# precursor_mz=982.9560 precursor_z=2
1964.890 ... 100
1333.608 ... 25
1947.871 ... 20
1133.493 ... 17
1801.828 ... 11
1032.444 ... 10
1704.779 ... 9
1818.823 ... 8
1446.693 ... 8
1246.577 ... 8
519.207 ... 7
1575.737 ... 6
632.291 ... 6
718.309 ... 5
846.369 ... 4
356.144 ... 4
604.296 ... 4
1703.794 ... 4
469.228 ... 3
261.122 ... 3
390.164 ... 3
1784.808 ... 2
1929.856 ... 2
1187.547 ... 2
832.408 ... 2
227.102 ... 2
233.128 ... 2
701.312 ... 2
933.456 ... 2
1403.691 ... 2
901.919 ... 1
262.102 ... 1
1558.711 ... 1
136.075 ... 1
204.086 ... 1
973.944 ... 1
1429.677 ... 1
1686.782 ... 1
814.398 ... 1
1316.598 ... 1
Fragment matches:
262.102	y2 +DQ
718.309	y6
846.369	y7 +Q
1032.444	y8 +W
1133.493	y9 +T
1246.577	y10 +L
1333.608	y11 +S
1446.693	y12 +I
1575.737	y13 +E
1704.779	y14 +E
1801.828	y15 +P
261.122	b2 +YP
390.164	b3 +E
519.207	b4 +E
632.291	b5 +I
832.408	b7 +SL
933.456	b8 +T
1403.691	b11 +WQR
1703.794	b14 +NGE
1818.823	b15 +D
1429.677	y12-NH3
1558.711	y13-NH3
1784.808	y15-NH3
701.312	b6-H2O
814.398	b7-H2O
1686.782	b14-NH3
233.128	a2
604.296	a5
973.944	precursor-H2O++
1964.890	precursor
227.102	internal PE
356.144	internal PEE
469.228	internal PEEI
136.075	Y immonium
Assignment: YPEEISLTWQRNGEDQ [very strong]
Mods: none
Elemental formula: C85H125N23O31
Precursor mass error: +3.2 ppm
Backbone bonds with an ion: 13 of 15

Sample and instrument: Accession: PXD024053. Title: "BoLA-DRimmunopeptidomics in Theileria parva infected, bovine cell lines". The sample under study is from Bos taurus. Cell lysis, BoLA-I depletion then BoLA-DR immunoaffinity capture (ILA-21), acid elution, RP-HPLC fractionation with odd/even pooling; nanoLC-MS/MS on PepMap C18, HCD top20 on Orbitrap Fusion Lumos or Q Exactive HF-X. No protease digestion was performed before the peptides were measured.